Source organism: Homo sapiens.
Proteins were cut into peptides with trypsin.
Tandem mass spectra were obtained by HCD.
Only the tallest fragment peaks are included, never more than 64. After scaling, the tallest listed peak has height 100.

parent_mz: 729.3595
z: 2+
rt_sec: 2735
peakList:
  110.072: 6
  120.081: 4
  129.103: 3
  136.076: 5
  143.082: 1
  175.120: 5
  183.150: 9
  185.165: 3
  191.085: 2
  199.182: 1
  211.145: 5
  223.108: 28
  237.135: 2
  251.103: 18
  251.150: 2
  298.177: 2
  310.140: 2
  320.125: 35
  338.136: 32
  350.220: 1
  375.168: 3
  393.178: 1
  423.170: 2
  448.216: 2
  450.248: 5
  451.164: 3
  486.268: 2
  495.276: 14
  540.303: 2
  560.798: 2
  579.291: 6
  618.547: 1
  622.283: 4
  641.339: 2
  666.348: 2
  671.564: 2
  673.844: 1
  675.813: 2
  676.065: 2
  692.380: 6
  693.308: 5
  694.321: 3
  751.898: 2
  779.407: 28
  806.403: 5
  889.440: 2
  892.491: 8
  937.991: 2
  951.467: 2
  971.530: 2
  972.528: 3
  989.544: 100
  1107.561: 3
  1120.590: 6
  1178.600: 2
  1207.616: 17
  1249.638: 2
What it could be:
1) SYSMPISIEFQR - very strong
Elemental formula: C65H100N16O20S; Precursor mass error: +1.6 ppm; Share of listed intensity explained: 82%; Protein's organism: Homo sapiens; Neutral mass: 1456.704 Da; Residues the ladder does not order: S1-Y2, F10-Q11
Ion assignments: 120.081: immonium F; 136.076: immonium Y; 175.120: y1+; 183.150: internal PI-CO; 211.145: internal PI; 223.108: a2+; 251.103: b2+; 298.177: internal PIS; 310.140: a3+; 320.125: b3-H2O+; 338.136: b3+; 450.248: y3+; 451.164: b4-H2O+; 486.268: y8-H2O++; 495.276: y8++; 540.303: internal PISIE; 560.798: y9++; 579.291: y4+; 692.380: y5+; 779.407: y6+; 892.491: y7+; 971.530: y8-H2O+; 989.544: y8+; 1120.590: y9+; 1207.616: y10+